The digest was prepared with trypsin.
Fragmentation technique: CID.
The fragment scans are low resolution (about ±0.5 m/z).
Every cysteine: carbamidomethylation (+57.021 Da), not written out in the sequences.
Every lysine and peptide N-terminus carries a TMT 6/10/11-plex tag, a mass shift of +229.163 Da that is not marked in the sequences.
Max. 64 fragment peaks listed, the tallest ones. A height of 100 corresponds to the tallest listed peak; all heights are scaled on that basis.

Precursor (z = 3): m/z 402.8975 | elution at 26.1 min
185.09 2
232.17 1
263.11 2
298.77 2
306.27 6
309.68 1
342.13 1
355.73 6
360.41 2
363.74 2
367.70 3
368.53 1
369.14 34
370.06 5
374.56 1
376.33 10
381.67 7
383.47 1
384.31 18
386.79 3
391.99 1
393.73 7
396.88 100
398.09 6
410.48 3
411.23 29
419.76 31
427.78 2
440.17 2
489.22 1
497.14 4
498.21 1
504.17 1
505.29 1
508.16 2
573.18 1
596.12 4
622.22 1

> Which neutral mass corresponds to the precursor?
Multiplying (m/z − 1.00728) by 3 gives a neutral mass of 1205.671 Da.

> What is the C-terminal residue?
Arginine [R].

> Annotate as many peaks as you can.
y3 2+ 185.09, y6 2+ 306.27, b5 2+ 355.73, y3 369.14, y3 13C 370.06, b6 2+ 384.31, parent-H2O 3+ 396.88, b7-NH3 2+ or b7-H2O 2+ 411.23, b7 2+ 419.76, y4 440.17, y5 497.14, y5 13C 498.21, b4 596.12

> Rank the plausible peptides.
TPPANGAPPR
Est. probability: 99%
Other possibilities: nothing close

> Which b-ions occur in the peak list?
b4, b5, b6 and b7.

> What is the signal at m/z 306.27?
The ion observed at m/z 306.27 is y6 2+. It represents the last 6 residues (NGAPPR), charge 2+.